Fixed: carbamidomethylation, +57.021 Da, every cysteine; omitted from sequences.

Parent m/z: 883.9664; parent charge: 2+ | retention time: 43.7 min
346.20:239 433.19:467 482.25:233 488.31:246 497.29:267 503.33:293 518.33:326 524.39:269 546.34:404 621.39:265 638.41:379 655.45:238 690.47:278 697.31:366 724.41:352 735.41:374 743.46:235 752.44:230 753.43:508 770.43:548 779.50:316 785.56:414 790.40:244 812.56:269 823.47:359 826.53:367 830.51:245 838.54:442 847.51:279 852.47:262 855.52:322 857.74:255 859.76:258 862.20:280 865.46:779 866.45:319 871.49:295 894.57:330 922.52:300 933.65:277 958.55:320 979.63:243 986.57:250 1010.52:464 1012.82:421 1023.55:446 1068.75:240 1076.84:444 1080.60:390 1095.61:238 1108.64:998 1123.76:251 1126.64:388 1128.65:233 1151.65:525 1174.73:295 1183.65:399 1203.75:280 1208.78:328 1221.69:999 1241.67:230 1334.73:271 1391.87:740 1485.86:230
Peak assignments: 503.33 is y5, 779.50 is y7 +YL, 894.57 is y8 +D, 1108.64 is y10 +TL, 1221.69 is y11 +L, 1334.73 is y12 +L, 1391.87 is y13 +G, 826.53 is y15++ +LM(ox), 433.19 is b4, 546.34 is b5 +L, 1151.65 is b10, 1203.75 is y11-H2O, 743.46 is b7-NH3, 855.52 is b8-H2O, 518.33 is a5
Candidate peptides: {"DLM(ox)GLLTLDYLDVAAK": 0.99}
Precursor neutral mass: 1765.918 Da | Residues the ladder does not order: L2-M3, T7-L8, D12-K16

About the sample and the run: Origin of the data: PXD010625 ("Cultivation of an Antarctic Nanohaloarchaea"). Sample conditions: run type: fraction series; organism: Candidatus Nanohaloarchaeum antarcticus with Halorubrum lacusprofundi (enrichment co-culture); material: cells (whole cell protein extract); extract: SDS-PAGE gel slice, in-gel trypsin digest; fraction: gel slice 52-95 kDa. The sample was digested using trypsin. Run on Orbitrap Fusion Lumos. Fragment tolerance: 0.5 m/z.